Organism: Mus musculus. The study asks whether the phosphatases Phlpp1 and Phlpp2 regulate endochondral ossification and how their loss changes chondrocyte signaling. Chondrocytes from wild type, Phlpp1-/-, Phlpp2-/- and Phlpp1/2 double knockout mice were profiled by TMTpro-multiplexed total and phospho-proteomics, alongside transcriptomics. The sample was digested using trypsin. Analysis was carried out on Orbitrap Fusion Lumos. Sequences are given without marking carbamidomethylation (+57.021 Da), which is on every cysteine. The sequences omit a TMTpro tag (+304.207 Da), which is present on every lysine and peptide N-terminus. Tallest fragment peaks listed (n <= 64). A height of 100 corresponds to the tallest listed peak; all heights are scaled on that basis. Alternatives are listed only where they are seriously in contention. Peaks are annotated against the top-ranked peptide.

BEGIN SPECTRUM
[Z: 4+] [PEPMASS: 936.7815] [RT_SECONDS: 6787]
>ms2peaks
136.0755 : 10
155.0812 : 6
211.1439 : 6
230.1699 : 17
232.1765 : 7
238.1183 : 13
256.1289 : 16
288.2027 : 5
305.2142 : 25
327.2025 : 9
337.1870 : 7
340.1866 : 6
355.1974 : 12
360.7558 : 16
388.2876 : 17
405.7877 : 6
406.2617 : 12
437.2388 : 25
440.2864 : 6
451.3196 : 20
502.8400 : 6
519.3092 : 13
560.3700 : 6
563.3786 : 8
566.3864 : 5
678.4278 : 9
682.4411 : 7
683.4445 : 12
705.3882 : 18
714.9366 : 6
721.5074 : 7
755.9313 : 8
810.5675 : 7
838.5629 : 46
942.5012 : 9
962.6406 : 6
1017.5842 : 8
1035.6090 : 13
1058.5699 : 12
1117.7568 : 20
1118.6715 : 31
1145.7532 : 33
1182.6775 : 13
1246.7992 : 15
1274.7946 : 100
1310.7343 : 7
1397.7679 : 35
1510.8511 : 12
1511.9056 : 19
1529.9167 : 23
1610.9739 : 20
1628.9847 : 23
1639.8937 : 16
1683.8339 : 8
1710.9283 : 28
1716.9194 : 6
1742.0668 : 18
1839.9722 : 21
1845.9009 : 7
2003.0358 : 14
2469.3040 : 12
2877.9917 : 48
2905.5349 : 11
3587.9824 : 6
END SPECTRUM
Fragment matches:
ion	m/z
y1 +K	451.3196
y3++ +IR	360.7558
y6 +AED	1035.6090
y7 +F	1182.6775
y8 +Q	1310.7343
y9 +S	1397.7679
y10 +L	1510.8511
y10++	755.9313
y11 +E	1639.8937
y12 +A	1710.9283
y13 +E	1839.9722
y14 +Y	2003.0358
y15++ +L	1058.5699
b1 +T	406.2617
b2 +K	838.5629
b5 +PPL	1145.7532
b6 +E	1274.7946
b8++ +PG	714.9366
b9 +T	1529.9167
b10 +V	1628.9847
b11 +L	1742.0668
b13++ +YE	1017.5842
b9-H2O	1511.9056
b10-H2O	1610.9739
a2	810.5675
a5	1117.7568
a6	1246.7992
internal-PG	155.0812
internal-PL	211.1439
internal-PGT-H2O	238.1183
internal-PGT	256.1289
internal-PLE	340.1866
internal-PGTV	355.1974
internal-PPLE	437.2388
Imm-Y	136.0755
cleaved tag	305.2142
Shortlist:
#1 TKPPLEPGTVLYEAELSQFAEDIRK, very strong
Modifications: only the fixed ones; Elemental formula: C152[13C]21H278N34[15N]6O50; Monoisotopic mass: 3743.0967 Da; Precursor mass error: +0.0 ppm; Intensity explained: 69%; Cleavages seen: 18 of 24; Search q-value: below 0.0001; Source protein: Protein Niban 1 (Niban1, Q3UW53); Protein positions: 61-85; Residues the ladder does not order: P3-L5, P7-G8, A20-D22, I23-R24